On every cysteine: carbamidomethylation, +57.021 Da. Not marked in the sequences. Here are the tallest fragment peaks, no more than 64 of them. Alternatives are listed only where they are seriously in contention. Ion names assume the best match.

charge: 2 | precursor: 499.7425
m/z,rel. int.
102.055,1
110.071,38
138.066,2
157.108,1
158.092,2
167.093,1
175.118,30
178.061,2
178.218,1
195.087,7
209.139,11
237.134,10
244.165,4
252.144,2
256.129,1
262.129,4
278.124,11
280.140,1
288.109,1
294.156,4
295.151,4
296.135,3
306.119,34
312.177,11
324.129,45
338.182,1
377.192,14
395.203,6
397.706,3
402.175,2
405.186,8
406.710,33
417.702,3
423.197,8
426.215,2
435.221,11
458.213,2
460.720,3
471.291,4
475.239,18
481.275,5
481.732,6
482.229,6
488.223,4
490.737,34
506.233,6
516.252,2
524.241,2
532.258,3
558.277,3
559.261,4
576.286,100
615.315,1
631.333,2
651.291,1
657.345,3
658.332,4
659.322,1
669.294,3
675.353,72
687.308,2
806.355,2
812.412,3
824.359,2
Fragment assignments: 175.118 = y1+; 312.177 = y2+; 475.239 = y3+; 576.286 = y4+; 675.353 = y5+; 338.182 = y5++; 812.412 = y6+; 406.710 = y6++; 435.221 = y7++; 324.129 = b3+; 423.197 = b4+; 524.241 = b5+; 687.308 = b6+; 824.359 = b7+; 157.108 = y1-H2O+; 158.092 = y1-NH3+; 295.151 = y2-NH3+; 458.213 = y3-NH3+; 558.277 = y4-H2O+; 559.261 = y4-NH3+; 657.345 = y5-H2O+; 658.332 = y5-NH3+; 397.706 = y6-H2O++; 426.215 = y7-H2O++; 306.119 = b3-H2O+; 405.186 = b4-H2O+; 506.233 = b5-H2O+; 669.294 = b6-H2O+; 806.355 = b7-H2O+; 102.055 = a1+; 296.135 = a3+; 395.203 = a4+; 490.737 = p-H2O++; 167.093 = int GH-CO; 195.087 = int GH; 209.139 = int HV-CO; 237.134 = int HV; 294.156 = int GHV; 402.175 = int TYH; 110.071 = imm(H)
Likeliest peptide: EGHVTYHR
Reliability: very high
Theoretical neutral mass: 997.4730 Da; Intensity explained: 86%; Bonds covered: 7 of 7; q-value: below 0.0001; From protein: Retinoid isomerohydrolase (RPE65, Q16518); Measured neutral mass: 997.470 Da; Order not shown by the fragments: none

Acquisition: The sample was obtained from Homo sapiens. Recorded for this sample: material: retinal pigment epithelium, organelle-enriched fraction; clinical group: early AMD (Minnesota Grading System stage 2). Digestion of the proteins employed trypsin. The experiment used Orbitrap Fusion Lumos as its mass spectrometer.